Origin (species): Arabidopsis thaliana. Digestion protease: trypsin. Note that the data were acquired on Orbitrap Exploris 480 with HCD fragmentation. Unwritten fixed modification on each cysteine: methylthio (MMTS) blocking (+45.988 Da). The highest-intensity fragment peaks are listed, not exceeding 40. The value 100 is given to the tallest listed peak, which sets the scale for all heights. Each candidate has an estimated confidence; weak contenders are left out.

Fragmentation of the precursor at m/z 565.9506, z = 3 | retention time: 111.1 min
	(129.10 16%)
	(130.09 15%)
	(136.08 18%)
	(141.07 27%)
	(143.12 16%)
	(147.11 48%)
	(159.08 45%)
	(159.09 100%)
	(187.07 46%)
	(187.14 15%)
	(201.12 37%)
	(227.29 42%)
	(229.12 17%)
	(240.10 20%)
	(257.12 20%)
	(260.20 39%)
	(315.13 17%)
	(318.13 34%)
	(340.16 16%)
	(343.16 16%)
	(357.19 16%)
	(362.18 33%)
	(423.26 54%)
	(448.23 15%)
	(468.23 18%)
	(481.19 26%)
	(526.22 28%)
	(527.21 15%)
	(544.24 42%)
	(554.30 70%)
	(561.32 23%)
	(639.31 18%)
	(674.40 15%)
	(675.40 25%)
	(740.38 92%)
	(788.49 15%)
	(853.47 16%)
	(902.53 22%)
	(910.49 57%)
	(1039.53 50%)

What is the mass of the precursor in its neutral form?
1694.830 Da, from (m/z − 1.00728) × 3.

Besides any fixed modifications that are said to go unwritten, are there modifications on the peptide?
None.

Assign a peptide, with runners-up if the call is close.
GEQQTIEGLWMYLK [99%]

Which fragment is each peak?
immonium W at 159.09, y5 at 740.38, y4 at 554.30, y7 at 910.49, y3 at 423.26, y8 at 1039.53, y1 at 147.11, b2 at 187.07, a2 at 159.08, b5 at 544.24, y2 at 260.20, internal WM at 318.13, y5-NH3++ at 362.18, b5-H2O at 526.22, internal WMY at 481.19, internal QQ at 257.12, immonium Y at 136.08, b6-H2O at 639.31, b3 at 315.13, y1-H2O at 129.10, y6 at 853.47, internal GLW at 357.19, y1-NH3 at 130.09, b5-NH3 at 527.21